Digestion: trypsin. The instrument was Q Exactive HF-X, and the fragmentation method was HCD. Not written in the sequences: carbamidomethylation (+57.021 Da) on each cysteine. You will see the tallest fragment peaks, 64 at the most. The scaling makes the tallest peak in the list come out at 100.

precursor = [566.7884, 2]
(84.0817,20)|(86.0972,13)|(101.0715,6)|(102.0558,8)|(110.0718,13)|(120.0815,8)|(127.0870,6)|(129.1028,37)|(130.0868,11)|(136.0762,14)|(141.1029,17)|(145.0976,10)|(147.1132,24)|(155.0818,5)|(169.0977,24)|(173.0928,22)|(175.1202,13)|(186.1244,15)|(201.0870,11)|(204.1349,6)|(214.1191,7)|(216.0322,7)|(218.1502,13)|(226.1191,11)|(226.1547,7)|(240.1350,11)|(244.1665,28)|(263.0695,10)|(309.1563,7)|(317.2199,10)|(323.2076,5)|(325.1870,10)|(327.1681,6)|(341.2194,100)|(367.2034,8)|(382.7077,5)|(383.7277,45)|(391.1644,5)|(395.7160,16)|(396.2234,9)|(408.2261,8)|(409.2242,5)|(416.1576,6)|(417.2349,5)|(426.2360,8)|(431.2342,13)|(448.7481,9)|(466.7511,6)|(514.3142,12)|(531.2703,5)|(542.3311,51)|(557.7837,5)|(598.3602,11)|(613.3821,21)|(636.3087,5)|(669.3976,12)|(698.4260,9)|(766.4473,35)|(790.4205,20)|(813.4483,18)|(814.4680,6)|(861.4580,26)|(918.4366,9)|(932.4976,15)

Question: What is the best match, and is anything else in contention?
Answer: ATM(+15.99)DGVPQVAK
Probability: 99%

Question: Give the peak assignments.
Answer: immonium K-NH3 = 84.0817 | immonium Q = 101.0715 | y1-H2O = 129.1028 | y1-NH3 = 130.0868 | a2 = 145.0976 | y1 = 147.1132 | b2-H2O = 155.0818 | b2 = 173.0928 | y2 = 218.1502 | y3 = 317.2199 | y10^2 = 531.2703 | y5 = 542.3311 | prec-H2O^2 = 557.7837 | y7 = 698.4260 | y8 = 813.4483

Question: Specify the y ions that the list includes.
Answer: y1, y2, y3, y5, y7, y8 and y10.

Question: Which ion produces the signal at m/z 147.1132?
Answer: m/z 147.1132 = y1; the last residue (K), charge 1+.

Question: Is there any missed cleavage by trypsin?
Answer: The peptide contains none.

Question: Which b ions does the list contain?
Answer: b2.